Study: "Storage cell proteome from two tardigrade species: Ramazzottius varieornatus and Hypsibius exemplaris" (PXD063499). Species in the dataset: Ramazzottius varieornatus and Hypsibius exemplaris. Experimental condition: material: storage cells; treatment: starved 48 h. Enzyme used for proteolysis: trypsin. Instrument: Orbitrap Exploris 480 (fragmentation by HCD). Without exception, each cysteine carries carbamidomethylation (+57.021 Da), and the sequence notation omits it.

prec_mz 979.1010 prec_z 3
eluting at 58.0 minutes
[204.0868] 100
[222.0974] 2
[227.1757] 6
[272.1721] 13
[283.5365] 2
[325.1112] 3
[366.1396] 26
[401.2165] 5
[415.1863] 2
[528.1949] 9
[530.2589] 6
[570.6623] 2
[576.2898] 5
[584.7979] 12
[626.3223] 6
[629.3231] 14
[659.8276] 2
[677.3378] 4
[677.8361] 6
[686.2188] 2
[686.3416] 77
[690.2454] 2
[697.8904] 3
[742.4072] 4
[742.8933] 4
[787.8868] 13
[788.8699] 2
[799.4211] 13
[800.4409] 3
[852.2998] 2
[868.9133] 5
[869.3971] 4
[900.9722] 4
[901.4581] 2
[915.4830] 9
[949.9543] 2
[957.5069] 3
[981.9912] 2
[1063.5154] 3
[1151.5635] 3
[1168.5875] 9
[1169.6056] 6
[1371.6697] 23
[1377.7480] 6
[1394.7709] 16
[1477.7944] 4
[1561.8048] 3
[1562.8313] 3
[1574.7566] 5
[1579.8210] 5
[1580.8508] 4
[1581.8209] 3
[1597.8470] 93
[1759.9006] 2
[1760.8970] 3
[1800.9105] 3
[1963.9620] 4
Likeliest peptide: LLPN[Glycan:HexNAc2Hex7]NTIVEEPR
Assignment confidence: 90%
PTMs: an N-glycan of composition HexNAc2Hex7 on N4; Theoretical neutral mass: 2934.2850 Da; Mass error: -1.3 ppm; Cleavages seen: 7 of 11; Organism: Ramazzottius varieornatus
Annotation: 204.0868 HexNAc, 227.1757 b2, 272.1721 y2, 366.1396 HexHexNAc, 401.2165 y3, 528.1949 Hex2HexNAc, 530.2589 y4, 576.2898 y10-NH3++, 584.7979 y10++, 629.3231 y5, 697.8904 Y0++, 742.4072 y6, 799.4211 Y1++, 900.9722 Y2++, 957.5069 y8, 981.9912 Y3++, 1151.5635 y10-NH3, 1168.5875 y10, 1394.7709 Y0, 1597.8470 Y1, 1800.9105 Y2